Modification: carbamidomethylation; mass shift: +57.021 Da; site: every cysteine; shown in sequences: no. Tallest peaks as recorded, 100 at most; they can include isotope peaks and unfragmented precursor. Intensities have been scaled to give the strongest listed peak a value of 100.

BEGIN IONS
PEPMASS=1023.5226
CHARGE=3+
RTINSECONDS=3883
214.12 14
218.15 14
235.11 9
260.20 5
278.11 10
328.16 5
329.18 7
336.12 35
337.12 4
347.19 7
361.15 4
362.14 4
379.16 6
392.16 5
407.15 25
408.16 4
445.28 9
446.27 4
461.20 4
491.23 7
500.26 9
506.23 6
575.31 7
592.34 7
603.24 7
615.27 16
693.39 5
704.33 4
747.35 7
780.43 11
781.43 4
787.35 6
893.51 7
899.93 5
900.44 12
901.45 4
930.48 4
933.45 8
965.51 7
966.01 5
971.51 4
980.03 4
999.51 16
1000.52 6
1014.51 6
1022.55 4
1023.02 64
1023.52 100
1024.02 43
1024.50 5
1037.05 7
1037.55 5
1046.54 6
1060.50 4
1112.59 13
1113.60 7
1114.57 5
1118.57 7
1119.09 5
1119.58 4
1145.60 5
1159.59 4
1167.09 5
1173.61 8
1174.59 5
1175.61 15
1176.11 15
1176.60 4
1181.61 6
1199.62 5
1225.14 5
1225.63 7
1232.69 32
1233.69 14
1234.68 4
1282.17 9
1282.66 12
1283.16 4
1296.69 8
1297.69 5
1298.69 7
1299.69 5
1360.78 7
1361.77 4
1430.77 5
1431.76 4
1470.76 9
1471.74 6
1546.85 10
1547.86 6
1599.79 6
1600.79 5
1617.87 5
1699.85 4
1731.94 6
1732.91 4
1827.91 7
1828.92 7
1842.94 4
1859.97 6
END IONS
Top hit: GDYAVNVNYNVQNAGEKPLEISTFGQLK
ID confidence: fairly high, 90%
Molecular formula: C136H210N36O45 | Mass error: +6.8 ppm | Matched intensity: 53% | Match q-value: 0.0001 | Measured neutral mass: 3067.546 Da
Matched peaks:
| m/z | ion |
|---|---|
| 214.12 | internal VN |
| 235.11 | internal YA |
| 260.20 | y2 |
| 278.11 | internal NY |
| 328.16 | internal NVN |
| 336.12 | b3 |
| 337.12 | b3 isotope |
| 379.16 | a4 |
| 392.16 | internal NYN |
| 407.15 | b4 |
| 408.16 | b4 isotope |
| 445.28 | y4 |
| 491.23 | internal NVNY |
| 506.23 | b5 |
| 575.31 | y5-NH3 |
| 592.34 | y5 |
| 603.24 | b6-NH3 |
| 693.39 | y6 |
| 780.43 | y7 |
| 781.43 | y7 isotope |
| 893.51 | y8 |
| 930.48 | y17++ |
| 971.51 | y18-NH3++ |
| 980.03 | y18++ |
| 1023.52 | precursor+++ |
| 1037.05 | y19++ |
| 1037.55 | y19++ isotope |
| 1118.57 | y20++ |
| 1119.09 | y20++ isotope |
| 1119.58 | y20++ 2nd isotope |
| 1167.09 | y21-NH3++ |
| 1175.61 | y21++ |
| 1176.11 | y21++ isotope |
| 1176.60 | y21++ 2nd isotope |
| 1225.14 | y22++ |
| 1225.63 | y22++ isotope |
| 1232.69 | y11 |
| 1233.69 | y11 isotope |
| 1282.17 | y23++ |
| 1282.66 | y23++ isotope |
| 1283.16 | y23++ 2nd isotope |
| 1360.78 | y12 |
| 1546.85 | y14 |
| 1547.86 | y14 isotope |
| 1617.87 | y15 |
| 1731.94 | y16 |
| 1842.94 | y17-NH3 |
| 1859.97 | y17 |

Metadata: Species: Escherichia coli. Proteolysis was carried out with trypsin. Mass spectrometer: Q Exactive. Fragmentation method: HCD.